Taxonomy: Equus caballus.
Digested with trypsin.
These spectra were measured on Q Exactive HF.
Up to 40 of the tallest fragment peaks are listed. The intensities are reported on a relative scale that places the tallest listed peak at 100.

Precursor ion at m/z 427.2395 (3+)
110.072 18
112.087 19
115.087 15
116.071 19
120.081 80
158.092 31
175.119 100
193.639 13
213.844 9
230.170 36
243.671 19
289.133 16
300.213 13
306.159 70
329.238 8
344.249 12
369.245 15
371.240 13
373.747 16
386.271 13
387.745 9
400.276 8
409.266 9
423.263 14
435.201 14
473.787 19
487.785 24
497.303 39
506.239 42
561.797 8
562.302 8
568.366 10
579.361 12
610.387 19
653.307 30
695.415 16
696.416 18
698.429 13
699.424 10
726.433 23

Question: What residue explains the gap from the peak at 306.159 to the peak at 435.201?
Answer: The spacing comes out at 129.042. That corresponds to glutamate (E), residue mass 129.043.

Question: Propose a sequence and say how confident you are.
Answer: (tmt)-RQLFAEMR - 99%

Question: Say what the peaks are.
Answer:
R-NH3 immonium: 112.087
F immonium: 120.081
y1-NH3: 158.092
y1: 175.119
b1^2+: 193.639
intact tag: 230.170
y2-NH3: 289.133
y2: 306.159
b1: 386.271
b4^2+: 387.745
b5^2+: 423.263
y3: 435.201
b6^2+: 487.785
b2-NH3: 497.303
y4: 506.239
b3-NH3: 610.387
y5: 653.307

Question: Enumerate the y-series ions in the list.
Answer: y1, y2, y3, y4 and y5.

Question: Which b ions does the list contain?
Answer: b1, b4, b5 and b6.